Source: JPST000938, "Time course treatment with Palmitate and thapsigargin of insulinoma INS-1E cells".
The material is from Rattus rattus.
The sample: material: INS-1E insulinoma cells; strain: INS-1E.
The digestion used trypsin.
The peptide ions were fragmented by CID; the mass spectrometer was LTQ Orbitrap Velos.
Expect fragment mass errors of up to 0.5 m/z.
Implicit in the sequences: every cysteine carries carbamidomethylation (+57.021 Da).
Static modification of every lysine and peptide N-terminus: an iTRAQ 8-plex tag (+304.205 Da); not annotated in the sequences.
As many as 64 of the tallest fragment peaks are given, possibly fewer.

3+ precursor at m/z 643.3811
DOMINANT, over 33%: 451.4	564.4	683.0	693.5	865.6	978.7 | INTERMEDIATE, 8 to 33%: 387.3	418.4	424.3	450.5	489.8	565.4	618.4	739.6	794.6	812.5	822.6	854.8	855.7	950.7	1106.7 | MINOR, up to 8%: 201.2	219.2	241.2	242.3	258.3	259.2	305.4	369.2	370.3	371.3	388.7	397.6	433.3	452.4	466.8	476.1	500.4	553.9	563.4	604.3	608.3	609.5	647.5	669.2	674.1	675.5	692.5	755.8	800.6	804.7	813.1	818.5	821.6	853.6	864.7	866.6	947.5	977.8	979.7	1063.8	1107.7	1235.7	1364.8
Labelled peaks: {"418.4": "b1", "424.3": "b5-H2O 2+", "451.4": "y1", "452.4": "y1 iso1", "476.1": "y5 2+", "489.8": "b6 2+", "553.9": "b7 2+", "564.4": "y2", "618.4": "y8 2+ or b8 2+", "693.5": "y3 or b3", "739.6": "b10 2+", "794.6": "b4", "822.6": "y4", "865.6": "b5", "866.6": "b5 iso1", "950.7": "y5", "978.7": "b6", "979.7": "b6 iso1", "1063.8": "y6", "1106.7": "b7", "1107.7": "b7 iso1", "1364.8": "b9"}
Best candidate: LFQTALQEEIK, high
PTMs: only the fixed ones; Elemental formula: C74[13C]14H146N20[15N]2O25; Calculated mass: 1927.1240 Da; Precursor error: -1.3 ppm; Share of listed intensity explained: 61%; Bond coverage: 7 of 10; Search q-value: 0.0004; Neutral mass: 1927.121 Da